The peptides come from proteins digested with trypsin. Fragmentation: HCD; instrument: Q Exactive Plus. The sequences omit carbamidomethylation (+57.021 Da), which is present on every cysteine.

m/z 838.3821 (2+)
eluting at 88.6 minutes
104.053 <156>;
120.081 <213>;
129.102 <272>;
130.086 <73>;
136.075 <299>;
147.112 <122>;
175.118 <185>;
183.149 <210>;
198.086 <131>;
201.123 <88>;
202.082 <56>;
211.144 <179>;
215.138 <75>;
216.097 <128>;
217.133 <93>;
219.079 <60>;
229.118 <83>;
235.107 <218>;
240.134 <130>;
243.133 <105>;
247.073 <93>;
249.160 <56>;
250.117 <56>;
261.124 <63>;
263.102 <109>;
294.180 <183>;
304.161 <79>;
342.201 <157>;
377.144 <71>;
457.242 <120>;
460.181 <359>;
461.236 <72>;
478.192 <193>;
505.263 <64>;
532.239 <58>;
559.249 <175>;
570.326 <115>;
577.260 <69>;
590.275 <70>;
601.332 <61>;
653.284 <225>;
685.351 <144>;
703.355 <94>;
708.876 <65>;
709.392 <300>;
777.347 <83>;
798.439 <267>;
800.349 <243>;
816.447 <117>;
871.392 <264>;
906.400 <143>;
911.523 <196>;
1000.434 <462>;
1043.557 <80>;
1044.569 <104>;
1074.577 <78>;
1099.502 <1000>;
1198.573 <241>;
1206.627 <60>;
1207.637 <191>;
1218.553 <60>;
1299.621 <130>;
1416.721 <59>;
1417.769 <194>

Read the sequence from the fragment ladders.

The precursor ion (m/z 838.3821, charge 2+) has a neutral mass of 1674.750 Da.

Start at 19.018 (water plus a proton) and follow the y series from the C-terminus:
y1 175.118: +156.100 = R
y2 304.161: +129.043 = E
y(n) 653.284: +349.123 = maybe W + Y; order not shown
y(n) 800.349: +147.065 = F
y(n) 871.392: +71.043 = A
y(n) 1000.434: +129.042 = E
y(n) 1099.502: +99.068 = V
y(n) 1198.573: +99.071 = V
y(n) 1299.621: +101.048 = T
Spacing between the final y ion and MH+: 376.14 = a stretch of undetermined residues

b ladder, read from the N-terminal end, beginning with a proton (1.007):
b2 263.102: +262.095 = maybe D + F, or M + M; order not shown
b3 377.144: +114.042 = N
b4 478.192: +101.048 = T
b5 577.260: +99.068 = V

Together the steps give [gap 262.095]NTVVEAF[gap 349.123]ER, with each open stretch written as its mass.

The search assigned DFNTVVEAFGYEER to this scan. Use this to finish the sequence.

262.095 Da is DF, whose residues add up to 262.095.
349.123 Da is GYE, whose residues add up to 349.127.
Its calculated mass is 1674.753 Da, and the precursor gives 1674.750.

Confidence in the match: 0.99
Fragment assignments:
120.081: immonium F
136.075: immonium Y
175.118: y1+
198.086: internal NT-H2O
201.123: internal TV
216.097: internal NT
229.118: internal VE
235.107: a2+
263.102: b2+
304.161: y2+
377.144: b3+
460.181: b4-H2O+
478.192: b4+
559.249: b5-H2O+
577.260: b5+
653.284: y5+
800.349: y6+
871.392: y7+
1000.434: y8+
1099.502: y9+
1198.573: y10+
1299.621: y11+
Looks chimeric with: GTVPLYNLLIEENAK [z=2] - y1+ 147.112, y4+ 461.236, y5+ 590.275, y6+ 703.355, y7+ 816.447, y10+ 1206.627